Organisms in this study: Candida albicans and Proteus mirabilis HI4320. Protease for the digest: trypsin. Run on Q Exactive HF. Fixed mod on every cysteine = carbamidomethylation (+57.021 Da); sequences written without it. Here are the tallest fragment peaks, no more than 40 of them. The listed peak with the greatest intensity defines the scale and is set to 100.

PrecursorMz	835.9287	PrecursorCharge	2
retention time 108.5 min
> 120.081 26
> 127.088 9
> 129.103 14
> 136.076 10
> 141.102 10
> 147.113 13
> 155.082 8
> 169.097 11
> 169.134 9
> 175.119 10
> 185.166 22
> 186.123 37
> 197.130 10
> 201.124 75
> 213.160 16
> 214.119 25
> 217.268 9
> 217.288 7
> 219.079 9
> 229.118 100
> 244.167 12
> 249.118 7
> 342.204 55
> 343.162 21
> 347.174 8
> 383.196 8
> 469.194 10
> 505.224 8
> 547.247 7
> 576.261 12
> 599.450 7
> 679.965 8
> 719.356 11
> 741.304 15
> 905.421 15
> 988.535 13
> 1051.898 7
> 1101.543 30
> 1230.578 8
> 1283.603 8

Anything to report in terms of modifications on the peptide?
The answer is no.

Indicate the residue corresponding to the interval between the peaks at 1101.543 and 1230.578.
Gap 129.035: glutamate (E), residue mass 129.043.

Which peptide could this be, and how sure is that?
DILVEPVADENDLTK, near certain

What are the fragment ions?
y1 147.113, y6 719.356, y8 905.421, y10 1101.543, y11 1230.578, b2 229.118, b3 342.204, y1-H2O 129.103, a2 201.124, internal-PV-CO 169.134, internal-LV-CO 185.166, internal-PV 197.130, internal-LV 213.160, internal-NDL 343.162

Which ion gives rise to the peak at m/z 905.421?
m/z 905.421 is identified as y8, representing the last 8 residues (ADENDLTK), charge 1+.

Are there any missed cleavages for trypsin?
No missed cleavages.

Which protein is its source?
Membrane protein (PMI3530, B4EWC3, Proteus mirabilis), residues 115 to 129.